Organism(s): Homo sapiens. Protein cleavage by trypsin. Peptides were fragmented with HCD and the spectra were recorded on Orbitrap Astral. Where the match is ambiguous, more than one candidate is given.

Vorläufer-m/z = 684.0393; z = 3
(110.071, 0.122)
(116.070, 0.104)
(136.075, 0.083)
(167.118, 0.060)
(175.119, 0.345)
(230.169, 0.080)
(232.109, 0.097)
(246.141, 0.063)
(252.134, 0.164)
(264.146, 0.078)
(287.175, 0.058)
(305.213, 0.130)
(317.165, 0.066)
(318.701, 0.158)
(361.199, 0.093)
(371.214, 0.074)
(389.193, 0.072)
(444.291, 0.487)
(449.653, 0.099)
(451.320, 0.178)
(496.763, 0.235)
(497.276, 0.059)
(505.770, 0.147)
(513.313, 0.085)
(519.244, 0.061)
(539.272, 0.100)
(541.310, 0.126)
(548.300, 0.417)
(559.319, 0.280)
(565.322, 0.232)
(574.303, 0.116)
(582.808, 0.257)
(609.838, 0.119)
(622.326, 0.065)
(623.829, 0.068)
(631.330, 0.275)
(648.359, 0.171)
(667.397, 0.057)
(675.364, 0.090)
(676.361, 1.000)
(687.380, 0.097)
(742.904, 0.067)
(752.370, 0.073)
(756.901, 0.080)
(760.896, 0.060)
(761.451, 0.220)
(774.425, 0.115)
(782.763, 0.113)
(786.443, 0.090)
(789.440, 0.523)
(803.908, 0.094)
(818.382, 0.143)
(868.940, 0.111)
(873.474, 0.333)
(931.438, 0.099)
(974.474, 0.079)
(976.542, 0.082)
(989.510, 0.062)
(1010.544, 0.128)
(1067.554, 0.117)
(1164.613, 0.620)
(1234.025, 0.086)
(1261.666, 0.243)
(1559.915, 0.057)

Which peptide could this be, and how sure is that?
[+304.2071]-EGGQLPPGHSVQDGVLR
Conf.: 99%

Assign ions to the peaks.
b4 676.361; y11 1164.613; b5 789.440; y4 444.291; b3 548.300; y1 175.119; y8 873.474; y5 559.319; y12^2 631.330; y11^2 582.808; y12 1261.666; y9-18^2 496.763; a4 648.359; internal-PPG 252.134; y9^2 505.770; tag ion 305.213; y9 1010.544; y5-18 541.310; H immonium 110.071; y10 1067.554; y11-17^2 574.303; y6 687.380; b13^2 803.908; y7 786.443; internal-PPGH 389.193; b10-18^2 623.829; y14-18^2 742.904; y12-18^2 622.326

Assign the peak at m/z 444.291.
At m/z 444.291 the ion is y4, which denotes the last 4 residues (GVLR), charge 1+.

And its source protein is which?
Basement membrane-specific heparan sulfate proteoglycan core protein (HSPG2, P98160), residues 3436 to 3452.

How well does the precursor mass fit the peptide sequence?
The calculated value is m/z 684.0382, and the resulting error is +1.6 ppm.